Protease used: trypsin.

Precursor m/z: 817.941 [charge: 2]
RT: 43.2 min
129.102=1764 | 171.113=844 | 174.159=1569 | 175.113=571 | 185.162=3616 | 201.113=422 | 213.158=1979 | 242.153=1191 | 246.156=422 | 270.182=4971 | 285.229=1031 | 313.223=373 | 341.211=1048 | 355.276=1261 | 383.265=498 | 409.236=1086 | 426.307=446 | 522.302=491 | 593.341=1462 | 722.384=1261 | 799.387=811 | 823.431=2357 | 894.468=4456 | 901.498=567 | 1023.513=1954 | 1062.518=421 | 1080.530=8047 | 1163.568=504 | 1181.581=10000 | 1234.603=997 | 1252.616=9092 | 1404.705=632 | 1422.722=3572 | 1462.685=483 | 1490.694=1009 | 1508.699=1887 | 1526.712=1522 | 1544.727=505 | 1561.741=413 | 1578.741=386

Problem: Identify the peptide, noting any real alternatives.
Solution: LVGLATGEATEALYAR (confidence 99%)

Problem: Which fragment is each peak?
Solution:
mz,ion
171.113,int GL
213.158,b2+
246.156,y2+
270.182,b3+
383.265,b4+
522.302,y4+
593.341,y5+
722.384,y6+
823.431,y7+
894.468,y8+
1023.513,y9+
1062.518,y10-H2O+
1080.530,y10+
1163.568,y11-H2O+
1181.581,y11+
1234.603,y12-H2O+
1252.616,y12+
1404.705,y14-H2O+
1422.722,y14+

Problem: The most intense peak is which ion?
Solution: Peak at m/z 1181.581, assigned y11+: the last 11 residues (TGEATEALYAR), charge 1+.